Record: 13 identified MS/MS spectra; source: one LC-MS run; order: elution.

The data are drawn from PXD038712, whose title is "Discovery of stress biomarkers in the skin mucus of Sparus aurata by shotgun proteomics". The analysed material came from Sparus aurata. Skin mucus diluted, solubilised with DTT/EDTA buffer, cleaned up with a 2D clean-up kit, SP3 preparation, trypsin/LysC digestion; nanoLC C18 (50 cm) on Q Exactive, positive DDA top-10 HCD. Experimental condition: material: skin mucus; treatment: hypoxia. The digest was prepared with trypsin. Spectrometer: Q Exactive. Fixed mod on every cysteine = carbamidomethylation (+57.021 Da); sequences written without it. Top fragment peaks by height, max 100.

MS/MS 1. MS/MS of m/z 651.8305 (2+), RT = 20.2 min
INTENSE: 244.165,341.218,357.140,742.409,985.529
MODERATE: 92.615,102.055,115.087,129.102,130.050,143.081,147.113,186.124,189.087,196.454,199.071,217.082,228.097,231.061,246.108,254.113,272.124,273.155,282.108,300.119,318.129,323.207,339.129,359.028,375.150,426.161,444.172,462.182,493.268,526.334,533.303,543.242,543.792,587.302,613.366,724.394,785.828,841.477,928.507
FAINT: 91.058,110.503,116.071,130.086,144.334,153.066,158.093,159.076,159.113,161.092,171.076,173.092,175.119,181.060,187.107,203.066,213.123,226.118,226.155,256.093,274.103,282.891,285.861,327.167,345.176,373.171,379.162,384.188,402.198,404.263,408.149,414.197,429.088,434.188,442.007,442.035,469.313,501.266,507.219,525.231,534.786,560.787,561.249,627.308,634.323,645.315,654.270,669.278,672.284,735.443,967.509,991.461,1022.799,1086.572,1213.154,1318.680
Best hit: (+42.01)-SSTGSVESGKPPK (prob. 0.99)
Bond coverage: 12 of 12 | Protein: Dynactin subunit 1 (DCTN1, A0A671VPS1) | Protein's organism: Sparus aurata | Order taken from the database: none
Peak labels: 147.11 -> y1; 244.17 -> y2; 341.22 -> y3; 469.31 -> y4; 526.33 -> y5; 613.37 -> y6; 742.41 -> y7; 841.48 -> y8; 928.51 -> y9; 985.53 -> y10; 493.27 -> y10(2+); 1086.57 -> y11; 543.79 -> y11(2+); 587.30 -> y12(2+); 130.05 -> b1; 217.08 -> b2; 318.13 -> b3; 375.15 -> b4; 462.18 -> b5; 561.25 -> b6; 129.10 -> y1-H2O; 130.09 -> y1-NH3; 226.16 -> y2-H2O; 323.21 -> y3-H2O; 724.39 -> y7-H2O; 534.79 -> y11-H2O(2+); 199.07 -> b2-H2O; 300.12 -> b3-H2O; 357.14 -> b4-H2O; 444.17 -> b5-H2O; 543.24 -> b6-H2O; 672.28 -> b7-H2O; 102.06 -> a1; 189.09 -> a2; 434.19 -> a5; 159.08 -> TG internal; 159.11 -> SV-CO internal; 186.12 -> GK internal; 187.11 -> SV internal; 228.10 -> STG-H2O internal; 246.11 -> STG internal; 256.09 -> ESG-H2O internal; 273.16 -> SGK internal; 274.10 -> ESG internal; 345.18 -> TGSV internal; 373.17 -> GSVE internal; 402.20 -> ESGK internal

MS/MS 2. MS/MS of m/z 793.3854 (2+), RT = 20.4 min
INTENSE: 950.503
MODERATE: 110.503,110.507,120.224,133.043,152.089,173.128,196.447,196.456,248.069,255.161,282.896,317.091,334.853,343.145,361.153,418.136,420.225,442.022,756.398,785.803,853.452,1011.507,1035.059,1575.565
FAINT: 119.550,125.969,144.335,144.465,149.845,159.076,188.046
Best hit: SICSSTPPPQQQQK (prob. 0.90)
Bond coverage: 4 of 13 | Protein: Mitogen-activated protein kinase kinase kinase kinase (MAP4K3, A0A671WZI9) | Protein's organism: Sparus aurata | Order taken from the database: S1-C3, S4-T6, P9-K14
Peak labels: 756.40 -> y6; 853.45 -> y7; 950.50 -> y8; 361.15 -> b3; 343.15 -> b3-H2O; 173.13 -> a2; 248.07 -> CS internal; 420.23 -> PPPQ internal; 133.04 -> imm. C(cam)

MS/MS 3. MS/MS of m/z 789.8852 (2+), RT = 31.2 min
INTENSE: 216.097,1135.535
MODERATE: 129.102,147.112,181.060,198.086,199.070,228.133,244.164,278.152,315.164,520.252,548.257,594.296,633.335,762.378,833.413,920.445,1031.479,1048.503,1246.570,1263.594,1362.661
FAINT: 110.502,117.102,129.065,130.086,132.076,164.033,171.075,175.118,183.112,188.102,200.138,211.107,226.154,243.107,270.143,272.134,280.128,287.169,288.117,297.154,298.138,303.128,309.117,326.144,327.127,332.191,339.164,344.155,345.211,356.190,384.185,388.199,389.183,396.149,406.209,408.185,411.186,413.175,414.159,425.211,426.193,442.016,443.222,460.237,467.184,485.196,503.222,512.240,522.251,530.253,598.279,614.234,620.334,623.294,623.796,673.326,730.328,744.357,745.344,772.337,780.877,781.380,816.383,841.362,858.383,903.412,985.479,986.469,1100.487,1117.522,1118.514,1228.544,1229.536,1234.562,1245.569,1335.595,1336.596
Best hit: SQVQSQSAEINQMK picked at isotope +1 (prob. 0.90)
Bond coverage: 12 of 13 | Order taken from the database: S1-Q2
Peak labels: 147.11 -> y1; 278.15 -> y2; 406.21 -> y3; 520.25 -> y4; 633.34 -> y5; 762.38 -> y6; 833.41 -> y7; 920.45 -> y8; 1048.50 -> y9; 1135.54 -> y10; 1263.59 -> y11; 1362.66 -> y12; 216.10 -> b2; 315.16 -> b3; 443.22 -> b4; 530.25 -> b5; 745.34 -> b7; 816.38 -> b8; 129.10 -> y1-H2O; 130.09 -> y1-NH3; 388.20 -> y3-H2O; 389.18 -> y3-NH3; 503.22 -> y4-NH3; 903.41 -> y8-NH3; 1031.48 -> y9-NH3; 1117.52 -> y10-H2O; 1118.51 -> y10-NH3; 1246.57 -> y11-NH3; 623.29 -> y11-H2O(2+); 673.33 -> y12-NH3(2+); 198.09 -> b2-H2O; 199.07 -> b2-NH3; 297.15 -> b3-H2O; 298.14 -> b3-NH3; 425.21 -> b4-H2O; 426.19 -> b4-NH3; 512.24 -> b5-H2O; 188.10 -> a2; 287.17 -> a3; 200.14 -> QV-CO internal; 228.13 -> QV internal; 243.11 -> NQ internal; 288.12 -> SAE internal; 303.13 -> SQS internal; 326.14 -> QSQ-H2O internal; 344.16 -> QSQ internal; 356.19 -> QVQ internal; 623.80 -> y11-H2O(2+) isotope

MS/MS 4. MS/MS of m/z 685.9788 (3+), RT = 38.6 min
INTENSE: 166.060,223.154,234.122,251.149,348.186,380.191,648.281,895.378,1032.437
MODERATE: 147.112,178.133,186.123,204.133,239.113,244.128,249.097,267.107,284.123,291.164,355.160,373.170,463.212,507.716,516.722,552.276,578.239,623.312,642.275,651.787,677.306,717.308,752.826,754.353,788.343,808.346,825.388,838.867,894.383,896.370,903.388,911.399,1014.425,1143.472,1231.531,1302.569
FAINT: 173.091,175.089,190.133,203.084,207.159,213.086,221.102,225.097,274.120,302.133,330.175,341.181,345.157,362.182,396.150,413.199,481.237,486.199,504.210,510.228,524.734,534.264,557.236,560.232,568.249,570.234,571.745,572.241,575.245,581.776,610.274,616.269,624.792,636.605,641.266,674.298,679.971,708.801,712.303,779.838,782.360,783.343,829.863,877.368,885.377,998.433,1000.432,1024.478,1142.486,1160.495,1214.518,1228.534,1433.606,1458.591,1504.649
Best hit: LHETAAMAAQHSMVDDGSGK (prob. 0.99)
Bond coverage: 19 of 19 | Protein: Scinderin like a (scinla, A0A671V506) | Protein's organism: Sparus aurata | Order taken from the database: none
Peak labels: 147.11 -> y1; 204.13 -> y2; 291.16 -> y3; 348.19 -> y4; 463.21 -> y5; 578.24 -> y6; 677.31 -> y7; 808.35 -> y8; 895.38 -> y9; 1032.44 -> y10; 516.72 -> y10(2+); 1160.50 -> y11; 1231.53 -> y12; 616.27 -> y12(2+); 1302.57 -> y13; 651.79 -> y13(2+); 1433.61 -> y14; 717.31 -> y14(2+); 1504.65 -> y15; 752.83 -> y15(2+); 788.34 -> y16(2+); 838.87 -> y17(2+); 903.39 -> y18(2+); 648.28 -> y19(3+); 251.15 -> b2; 380.19 -> b3; 481.24 -> b4; 552.28 -> b5; 623.31 -> b6; 754.35 -> b7; 825.39 -> b8; 413.20 -> b8(2+); 1024.48 -> b10; 624.79 -> b12(2+); 186.12 -> y2-H2O; 330.18 -> y4-H2O; 560.23 -> y6-H2O; 877.37 -> y9-H2O; 1014.43 -> y10-H2O; 507.72 -> y10-H2O(2+); 1142.49 -> y11-H2O; 1143.47 -> y11-NH3; 571.75 -> y11-H2O(2+); 572.24 -> y11-NH3(2+); 708.80 -> y14-NH3(2+); 779.84 -> y16-NH3(2+); 829.86 -> y17-H2O(2+); 894.38 -> y18-H2O(2+); 362.18 -> b3-H2O; 534.26 -> b5-H2O; 223.15 -> a2; 679.97 -> parent-H2O(3+); 173.09 -> TA internal; 175.09 -> AM-CO internal; 203.08 -> AM internal; 225.10 -> HS internal; 239.11 -> HE-CO internal; 244.13 -> TAA internal; 249.10 -> HE-H2O internal; 267.11 -> HE internal; 274.12 -> AAM internal; 284.12 -> ETA-H2O internal; 302.13 -> ETA internal; 345.16 -> AAMA internal; 373.17 -> ETAA internal

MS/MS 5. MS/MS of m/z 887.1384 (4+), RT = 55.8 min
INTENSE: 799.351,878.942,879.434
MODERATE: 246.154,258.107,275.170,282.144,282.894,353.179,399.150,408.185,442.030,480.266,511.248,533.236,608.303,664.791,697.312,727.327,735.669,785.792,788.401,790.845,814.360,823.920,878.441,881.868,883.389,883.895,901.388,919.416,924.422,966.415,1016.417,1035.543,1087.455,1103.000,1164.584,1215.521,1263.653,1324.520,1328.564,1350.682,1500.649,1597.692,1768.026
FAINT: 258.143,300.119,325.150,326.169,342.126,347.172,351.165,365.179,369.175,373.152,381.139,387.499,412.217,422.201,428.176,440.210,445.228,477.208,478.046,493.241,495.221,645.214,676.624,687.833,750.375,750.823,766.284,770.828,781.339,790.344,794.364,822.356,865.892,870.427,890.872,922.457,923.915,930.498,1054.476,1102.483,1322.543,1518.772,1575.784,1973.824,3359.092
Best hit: QETGMDYKPGM(+15.99)SPPSSAPAPPSTQADSSSCPHAR (prob. 0.85)
Bond coverage: 15 of 33 | Protein: Bifunctional glutamate/proline--tRNA ligase (EPRS1, A0A671YUF6) | Protein's organism: Sparus aurata | Order taken from the database: Q1-E2, T3-K8, P9-S12, P14-A17, P18-A19, P21-T23, S29-C30, P31-H32, A33-R34
Peak labels: 246.15 -> y2; 480.27 -> y4; 727.33 -> y6; 814.36 -> y7; 901.39 -> y8; 1016.42 -> y9; 1087.46 -> y10; 1215.52 -> y11; 1500.65 -> y14; 750.82 -> y14(2+); 1597.69 -> y15; 799.35 -> y15(2+); 533.24 -> y15(3+); 883.39 -> y17(2+); 1054.48 -> y21(2+); 1103.00 -> y22(2+); 735.67 -> y22(3+); 258.11 -> b2; 477.21 -> b8(2+); 890.87 -> b17(2+); 790.34 -> y15-H2O(2+); 790.85 -> y15-NH3(2+); 342.13 -> b3-NH3; 399.15 -> b4-NH3; 645.21 -> b6-NH3; 1324.52 -> b12-NH3; 881.87 -> b17-H2O(2+); 966.42 -> b19-NH3(2+); 282.14 -> SPP internal; 353.18 -> APPS internal; 369.18 -> SPPS internal; 440.21 -> PPSSA internal; 511.25 -> PPSTQ internal; 883.90 -> y17(2+) isotope
Likely co-fragmented peptide: QAGPASVELKDDAAFQK, 2+, precursor 887.95. Ions: 275.17 -> y2; 794.36 -> y7; 922.46 -> y8; 1035.54 -> y9; 1164.58 -> y10; 1263.65 -> y11; 1350.68 -> y12; 1518.77 -> y14

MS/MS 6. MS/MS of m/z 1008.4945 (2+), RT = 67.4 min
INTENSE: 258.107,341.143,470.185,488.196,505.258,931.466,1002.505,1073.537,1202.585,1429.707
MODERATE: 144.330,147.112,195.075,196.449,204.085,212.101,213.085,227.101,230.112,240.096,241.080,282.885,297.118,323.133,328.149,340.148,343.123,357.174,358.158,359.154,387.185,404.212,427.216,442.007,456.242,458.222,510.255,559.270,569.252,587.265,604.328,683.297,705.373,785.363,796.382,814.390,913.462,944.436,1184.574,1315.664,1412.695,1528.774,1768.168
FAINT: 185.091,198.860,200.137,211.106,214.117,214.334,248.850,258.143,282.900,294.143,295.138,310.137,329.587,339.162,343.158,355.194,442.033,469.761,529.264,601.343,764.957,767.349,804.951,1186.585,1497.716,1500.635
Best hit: ETQEVNIEAAPETVTQEK (prob. 0.95); else EQTEVNIEAAPETVTQEK (prob. 0.05)
Bond coverage: 13 of 17 | Protein: Niban apoptosis regulator 1a (niban1a, A0A671URX7) | Protein's organism: Sparus aurata | Order taken from the database: E1-Q3, P11-E12, Q16-E17
Peak labels for the first candidate: 147.11 -> y1; 404.21 -> y3; 505.26 -> y4; 604.33 -> y5; 705.37 -> y6; 931.47 -> y8; 1002.51 -> y9; 1073.54 -> y10; 1202.59 -> y11; 1315.66 -> y12; 1429.71 -> y13; 1528.77 -> y14; 359.15 -> b3; 488.20 -> b4; 587.27 -> b5; 814.39 -> b7; 258.14 -> y2-H2O; 387.19 -> y3-NH3; 913.46 -> y8-H2O; 1184.57 -> y11-H2O; 213.09 -> b2-H2O; 341.14 -> b3-H2O; 470.19 -> b4-H2O; 569.25 -> b5-H2O; 683.30 -> b6-H2O; 796.38 -> b7-H2O; 559.27 -> a5; 212.10 -> TQ-H2O internal; 214.12 -> VN internal; 227.10 -> PE internal; 230.11 -> TQ internal; 240.10 -> QE-H2O internal; 258.11 -> QE internal; 310.14 -> PET-H2O internal; 328.15 -> PET internal; 339.16 -> QEV-H2O internal; 343.16 -> EVN internal; 357.17 -> QEV internal; 427.22 -> PETV internal; 456.24 -> EVNI internal; 458.22 -> TQEV internal

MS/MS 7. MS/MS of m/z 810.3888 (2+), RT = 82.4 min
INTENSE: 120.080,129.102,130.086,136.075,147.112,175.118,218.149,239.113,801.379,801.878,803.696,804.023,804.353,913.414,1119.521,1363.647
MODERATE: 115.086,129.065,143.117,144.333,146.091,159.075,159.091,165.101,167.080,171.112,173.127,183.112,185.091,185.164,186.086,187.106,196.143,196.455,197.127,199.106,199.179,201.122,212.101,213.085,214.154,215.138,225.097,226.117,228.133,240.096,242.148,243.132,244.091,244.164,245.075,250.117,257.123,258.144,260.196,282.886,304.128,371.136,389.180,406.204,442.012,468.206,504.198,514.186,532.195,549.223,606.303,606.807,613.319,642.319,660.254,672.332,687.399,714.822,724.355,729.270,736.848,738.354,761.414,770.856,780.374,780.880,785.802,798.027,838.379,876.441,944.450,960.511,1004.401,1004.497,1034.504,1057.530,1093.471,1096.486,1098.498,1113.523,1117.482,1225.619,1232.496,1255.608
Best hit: FCSHQSWALDQIK (prob. 0.99)
Bond coverage: 9 of 12 | Protein: Rho guanine nucleotide exchange factor (GEF) 1 (arhgef1, A0A671WCT3) | Protein's organism: Sparus aurata | Order taken from the database: C2-S3, S6-W7, D10-Q11
Peak labels: 147.11 -> y1; 260.20 -> y2; 687.40 -> y6; 960.51 -> y8; 1225.62 -> y10; 613.32 -> y10(2+); 736.85 -> y12(2+); 532.20 -> b4; 660.25 -> b5; 1004.40 -> b8; 1117.48 -> b9; 129.10 -> y1-H2O; 130.09 -> y1-NH3; 514.19 -> b4-H2O; 729.27 -> b6-H2O; 504.20 -> a4; 801.38 -> parent-H2O(2+); 120.08 -> imm. F; 159.09 -> imm. W; 801.88 -> parent-H2O(2+) isotope

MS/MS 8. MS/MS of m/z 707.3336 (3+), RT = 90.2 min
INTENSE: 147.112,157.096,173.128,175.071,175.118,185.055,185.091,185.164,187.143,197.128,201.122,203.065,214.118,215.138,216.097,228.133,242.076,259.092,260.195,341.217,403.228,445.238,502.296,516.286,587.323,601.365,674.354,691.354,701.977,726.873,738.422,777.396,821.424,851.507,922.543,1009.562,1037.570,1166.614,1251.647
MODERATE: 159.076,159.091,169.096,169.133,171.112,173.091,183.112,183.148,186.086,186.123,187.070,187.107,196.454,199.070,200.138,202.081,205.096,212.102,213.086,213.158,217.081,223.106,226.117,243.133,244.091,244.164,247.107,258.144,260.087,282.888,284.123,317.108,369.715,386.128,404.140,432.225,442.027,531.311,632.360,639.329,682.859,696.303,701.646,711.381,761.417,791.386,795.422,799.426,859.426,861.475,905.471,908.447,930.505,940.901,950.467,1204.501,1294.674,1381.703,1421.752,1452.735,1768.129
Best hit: DSGGSYTASQEDALHVVIDR (prob. 0.99)
Bond coverage: 17 of 19 | Protein: Glutamine amidotransferase-like class 1 domain-containing protein 1 (gatd1, A0A671WGE7) | Protein's organism: Sparus aurata | Order taken from the database: D1-S2, I18-D19
Peak labels: 175.12 -> y1; 403.23 -> y3; 502.30 -> y4; 601.37 -> y5; 738.42 -> y6; 369.72 -> y6(2+); 851.51 -> y7; 922.54 -> y8; 1037.57 -> y9; 1166.61 -> y10; 1294.67 -> y11; 1381.70 -> y12; 691.35 -> y12(2+); 1452.74 -> y13; 726.87 -> y13(2+); 777.40 -> y14(2+); 203.07 -> b2; 260.09 -> b3; 317.11 -> b4; 404.14 -> b5; 639.33 -> y11-NH3(2+); 950.47 -> y18-H2O(2+); 185.06 -> b2-H2O; 242.08 -> b3-H2O; 386.13 -> b5-H2O; 175.07 -> a2; 202.08 -> SGG internal

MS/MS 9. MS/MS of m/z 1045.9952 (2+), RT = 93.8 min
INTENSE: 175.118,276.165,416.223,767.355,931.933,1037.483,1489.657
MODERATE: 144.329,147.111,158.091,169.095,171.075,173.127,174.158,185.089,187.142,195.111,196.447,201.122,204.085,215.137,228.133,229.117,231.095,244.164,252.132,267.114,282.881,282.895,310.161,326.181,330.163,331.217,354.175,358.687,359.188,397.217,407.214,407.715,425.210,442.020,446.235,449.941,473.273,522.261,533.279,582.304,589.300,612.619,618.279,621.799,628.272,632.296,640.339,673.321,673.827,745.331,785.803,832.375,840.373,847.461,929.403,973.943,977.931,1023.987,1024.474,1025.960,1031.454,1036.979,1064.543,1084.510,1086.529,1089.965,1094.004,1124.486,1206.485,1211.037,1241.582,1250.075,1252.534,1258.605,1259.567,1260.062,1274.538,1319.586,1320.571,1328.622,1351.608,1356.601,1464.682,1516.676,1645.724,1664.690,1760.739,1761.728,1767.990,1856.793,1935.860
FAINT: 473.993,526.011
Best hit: LDTVEGMSPLAQMEEERR (prob. 0.90)
Bond coverage: 8 of 17 | Protein: Septin (SEPTIN7, A0A671WQN1) | Protein's organism: Sparus aurata | Order taken from the database: L1-D2, V4-E5, G6-M7, P9-E14
Peak labels: 175.12 -> y1; 331.22 -> y2; 589.30 -> y4; 1258.61 -> y10; 673.32 -> y11(2+); 767.36 -> y13(2+); 931.93 -> y16(2+); 229.12 -> b2; 330.16 -> b3; 158.09 -> y1-NH3; 1031.45 -> y8-NH3; 1241.58 -> y10-NH3; 1328.62 -> y11-NH3; 1516.68 -> y13-NH3; 1645.72 -> y14-NH3; 1356.60 -> b13-NH3; 201.12 -> a2; 1036.98 -> parent-H2O(2+); 1037.48 -> parent-NH3(2+); 673.83 -> y11(2+) isotope

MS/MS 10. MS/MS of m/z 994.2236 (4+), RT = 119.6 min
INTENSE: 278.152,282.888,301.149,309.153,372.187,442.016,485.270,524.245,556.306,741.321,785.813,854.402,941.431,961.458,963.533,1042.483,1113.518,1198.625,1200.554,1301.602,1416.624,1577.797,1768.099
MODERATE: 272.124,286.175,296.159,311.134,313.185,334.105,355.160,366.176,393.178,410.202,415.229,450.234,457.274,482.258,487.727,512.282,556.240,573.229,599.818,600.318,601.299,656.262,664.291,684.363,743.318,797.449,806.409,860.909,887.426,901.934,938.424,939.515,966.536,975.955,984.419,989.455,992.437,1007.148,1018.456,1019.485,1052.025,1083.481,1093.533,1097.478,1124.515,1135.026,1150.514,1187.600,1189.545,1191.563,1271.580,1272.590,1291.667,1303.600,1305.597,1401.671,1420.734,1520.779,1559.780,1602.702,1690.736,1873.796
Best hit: TAQALAQLAAQHSQTGPPNTNPSSWDTSATSLGQYDMK (prob. 0.99)
Bond coverage: 23 of 37 | Protein: Ubiquitin associated protein 2-like (UBAP2L, A0A671VQJ6) | Protein's organism: Sparus aurata | Order taken from the database: T1-Q3, Q11-S13, Q14-T15, P18-S24, G33-Q34, M37-K38
Peak labels: 278.15 -> y2; 393.18 -> y3; 556.24 -> y4; 741.32 -> y6; 854.40 -> y7; 941.43 -> y8; 1042.48 -> y9; 1113.52 -> y10; 1200.55 -> y11; 1301.60 -> y12; 1416.62 -> y13; 1602.70 -> y14; 1150.51 -> y21(2+); 301.15 -> b3; 372.19 -> b4; 485.27 -> b5; 556.31 -> b6; 684.36 -> b7; 797.45 -> b8; 939.52 -> b10; 1291.67 -> b13; 1520.78 -> b15; 1577.80 -> b16; 355.16 -> b4-NH3; 1559.78 -> b16-H2O; 457.27 -> a5; 272.12 -> PSS internal; 309.15 -> PPN internal; 313.19 -> QAL internal; 366.18 -> GPPN internal; 410.20 -> PPNT internal; 524.25 -> PPNTN internal; 573.23 -> PSSWD internal

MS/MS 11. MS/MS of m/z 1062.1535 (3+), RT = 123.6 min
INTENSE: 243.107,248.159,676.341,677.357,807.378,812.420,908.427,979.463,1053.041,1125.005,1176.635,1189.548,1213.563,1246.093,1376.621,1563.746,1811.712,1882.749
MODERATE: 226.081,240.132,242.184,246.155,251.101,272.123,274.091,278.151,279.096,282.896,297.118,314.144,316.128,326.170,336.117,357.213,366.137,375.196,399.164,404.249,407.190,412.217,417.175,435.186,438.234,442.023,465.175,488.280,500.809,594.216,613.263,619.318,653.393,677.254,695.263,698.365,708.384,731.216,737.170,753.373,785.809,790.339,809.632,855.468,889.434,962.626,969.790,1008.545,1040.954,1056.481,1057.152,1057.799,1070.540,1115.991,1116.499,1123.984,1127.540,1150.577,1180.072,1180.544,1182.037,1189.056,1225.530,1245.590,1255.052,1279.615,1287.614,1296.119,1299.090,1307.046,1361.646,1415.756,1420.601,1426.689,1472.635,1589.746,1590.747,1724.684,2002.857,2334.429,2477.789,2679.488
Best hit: DYWETLKPASGRPMCPSMSTPDSWGVTK (prob. 0.90)
Bond coverage: 11 of 27 | Order taken from the database: D1-Y2, P8-A9, S10-T20, P21-D22, S23-W24, G25-V26, T27-K28
Peak labels: 248.16 -> y2; 404.25 -> y4; 677.36 -> y6; 889.43 -> y8; 1040.95 -> y19(2+); 1125.01 -> y21(2+); 1189.06 -> y22(2+); 1245.59 -> y23(2+); 1296.12 -> y24(2+); 279.10 -> b2; 465.18 -> b3; 594.22 -> b4; 695.26 -> b5; 1115.99 -> y21-H2O(2+); 1116.50 -> y21-NH3(2+); 1180.54 -> y22-NH3(2+); 1287.61 -> y24-NH3(2+); 677.25 -> b5-H2O; 790.34 -> b6-H2O; 251.10 -> a2; 1056.48 -> parent-NH3(3+); 316.13 -> PSM internal; 399.16 -> WET-H2O internal; 417.18 -> WET internal; 1189.55 -> y22(2+) isotope; 1246.09 -> y23(2+) isotope

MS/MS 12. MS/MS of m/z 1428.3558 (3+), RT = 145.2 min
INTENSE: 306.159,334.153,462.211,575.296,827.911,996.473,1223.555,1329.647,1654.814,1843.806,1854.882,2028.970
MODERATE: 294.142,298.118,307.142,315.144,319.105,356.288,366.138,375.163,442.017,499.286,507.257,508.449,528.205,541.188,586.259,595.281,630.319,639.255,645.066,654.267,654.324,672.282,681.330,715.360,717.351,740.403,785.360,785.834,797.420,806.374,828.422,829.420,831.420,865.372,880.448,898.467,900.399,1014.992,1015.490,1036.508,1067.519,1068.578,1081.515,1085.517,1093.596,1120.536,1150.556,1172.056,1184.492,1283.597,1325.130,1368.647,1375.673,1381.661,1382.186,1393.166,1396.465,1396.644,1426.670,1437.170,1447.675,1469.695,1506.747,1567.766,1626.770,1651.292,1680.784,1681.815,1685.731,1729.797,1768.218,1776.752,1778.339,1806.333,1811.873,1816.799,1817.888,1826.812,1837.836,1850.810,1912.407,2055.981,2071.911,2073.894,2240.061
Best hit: FWQLPGVFSTQVGYAGGFTPNPNYPEVCTGLTGHTEVVR (prob. 0.90)
Bond coverage: 14 of 38 | Protein: Mitochondrial peptide methionine sulfoxide reductase (msrab, A0A671VAG4) | Protein's organism: Sparus aurata | Order taken from the database: F1-W2, G6-A15, G16-T19, P20-N21, P22-N23, P25-V27, C28-T29, G30-L31, H34-R39
Peak labels: 740.40 -> y6; 797.42 -> y7; 898.47 -> y8; 1068.58 -> y10; 1329.65 -> y12; 1654.81 -> y15; 827.91 -> y15(2+); 1817.89 -> y16; 2028.97 -> y18; 1014.99 -> y18(2+); 2240.06 -> y20; 1120.54 -> y20(2+); 1806.33 -> y34(2+); 1854.88 -> y35(2+); 334.15 -> b2; 462.21 -> b3; 575.30 -> b4; 1681.82 -> b15; 880.45 -> y8-H2O; 306.16 -> a2; 319.11 -> CTG internal; 375.16 -> PNY internal; 586.26 -> PNPNY internal; 1015.49 -> y18(2+) isotope

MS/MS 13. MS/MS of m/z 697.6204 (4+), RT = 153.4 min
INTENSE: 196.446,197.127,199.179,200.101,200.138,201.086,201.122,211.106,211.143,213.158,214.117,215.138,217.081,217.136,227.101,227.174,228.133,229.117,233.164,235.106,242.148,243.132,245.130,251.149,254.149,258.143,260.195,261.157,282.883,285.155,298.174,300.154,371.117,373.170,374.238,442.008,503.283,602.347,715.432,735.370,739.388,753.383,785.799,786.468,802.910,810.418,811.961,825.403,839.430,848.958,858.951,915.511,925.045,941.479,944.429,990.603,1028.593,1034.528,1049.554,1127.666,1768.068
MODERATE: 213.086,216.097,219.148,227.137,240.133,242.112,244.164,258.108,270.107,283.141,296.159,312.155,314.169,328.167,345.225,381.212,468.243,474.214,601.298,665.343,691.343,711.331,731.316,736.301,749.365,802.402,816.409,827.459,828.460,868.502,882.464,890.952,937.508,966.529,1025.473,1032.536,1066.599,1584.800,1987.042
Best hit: NVSTSTDAVSVVQGSDLVIEAIVENLK (prob. 0.90)
Bond coverage: 10 of 26 | Protein: 3-hydroxyacyl-CoA dehydrogenase (HADH, A0A671WSK9) | Protein's organism: Sparus aurata | Order taken from the database: N1-V2, S3-L17, L26-K27
Peak labels: 260.20 -> y2; 374.24 -> y3; 503.28 -> y4; 602.35 -> y5; 715.43 -> y6; 786.47 -> y7; 915.51 -> y8; 1028.59 -> y9; 1127.67 -> y10; 214.12 -> b2; 283.14 -> b3-H2O; 944.43 -> b10-H2O; 240.13 -> AVS-H2O internal; 258.14 -> AVS internal; 285.16 -> VQG internal; 296.16 -> IEA-H2O internal; 314.17 -> IEA internal; 373.17 -> DAVS internal